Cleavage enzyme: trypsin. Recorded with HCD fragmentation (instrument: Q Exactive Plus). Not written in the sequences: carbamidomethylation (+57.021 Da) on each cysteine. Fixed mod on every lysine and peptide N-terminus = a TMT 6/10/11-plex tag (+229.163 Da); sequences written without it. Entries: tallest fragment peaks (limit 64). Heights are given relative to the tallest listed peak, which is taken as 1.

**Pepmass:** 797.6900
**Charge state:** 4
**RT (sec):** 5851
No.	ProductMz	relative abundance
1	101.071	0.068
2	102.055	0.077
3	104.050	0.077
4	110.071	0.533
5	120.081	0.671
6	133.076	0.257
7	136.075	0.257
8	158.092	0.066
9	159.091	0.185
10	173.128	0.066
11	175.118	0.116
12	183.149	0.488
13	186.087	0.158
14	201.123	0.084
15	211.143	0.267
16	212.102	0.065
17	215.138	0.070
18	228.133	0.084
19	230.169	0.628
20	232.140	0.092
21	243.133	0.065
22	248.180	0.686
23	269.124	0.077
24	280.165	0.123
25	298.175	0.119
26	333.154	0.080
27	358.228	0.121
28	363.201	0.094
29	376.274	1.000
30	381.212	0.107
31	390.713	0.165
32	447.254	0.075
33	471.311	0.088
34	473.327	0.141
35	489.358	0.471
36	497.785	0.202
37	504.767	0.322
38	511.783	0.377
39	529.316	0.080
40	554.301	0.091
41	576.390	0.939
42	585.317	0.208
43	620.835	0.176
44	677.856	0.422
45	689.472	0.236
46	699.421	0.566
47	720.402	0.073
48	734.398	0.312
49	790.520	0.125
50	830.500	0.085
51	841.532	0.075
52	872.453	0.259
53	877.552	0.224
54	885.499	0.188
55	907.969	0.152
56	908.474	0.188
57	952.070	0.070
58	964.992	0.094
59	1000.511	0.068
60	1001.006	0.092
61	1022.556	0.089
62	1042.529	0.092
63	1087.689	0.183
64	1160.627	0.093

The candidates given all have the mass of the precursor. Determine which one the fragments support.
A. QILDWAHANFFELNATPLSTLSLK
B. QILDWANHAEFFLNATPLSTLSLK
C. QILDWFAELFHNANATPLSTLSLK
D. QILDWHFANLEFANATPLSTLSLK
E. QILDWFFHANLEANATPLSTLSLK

Select D (QILDWHFANLEFANATPLSTLSLK).

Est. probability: 0.99
Marked peaks: {"376.274": "y1", "489.358": "y2", "576.390": "y3", "689.472": "y4", "790.520": "y5", "877.552": "y6", "1087.689": "y8", "358.228": "b1", "471.311": "b2", "699.421": "b4", "885.499": "b5", "1022.556": "b6", "511.783": "b6^2+", "585.317": "b7^2+", "620.835": "b8^2+", "677.856": "b9^2+", "734.398": "b10^2+", "872.453": "b12^2+", "907.969": "b13^2+", "964.992": "b14^2+", "1000.511": "b15^2+", "1042.529": "b16-NH3^2+", "158.092": "internal-AN-CO", "173.128": "internal-LS-CO", "183.149": "internal-PL-CO", "186.087": "internal-AN", "201.123": "internal-LS", "211.143": "internal-PL", "215.138": "internal-TL", "228.133": "internal-NL", "243.133": "internal-LE", "280.165": "internal-PLS-H2O", "298.175": "internal-PLS", "333.154": "internal-FAN", "101.071": "Imm-Q", "102.055": "Imm-E", "110.071": "Imm-H", "120.081": "Imm-F", "159.091": "Imm-W", "230.169": "intact tag", "908.474": "b13^2+ M+1", "1001.006": "b15^2+ M+1"}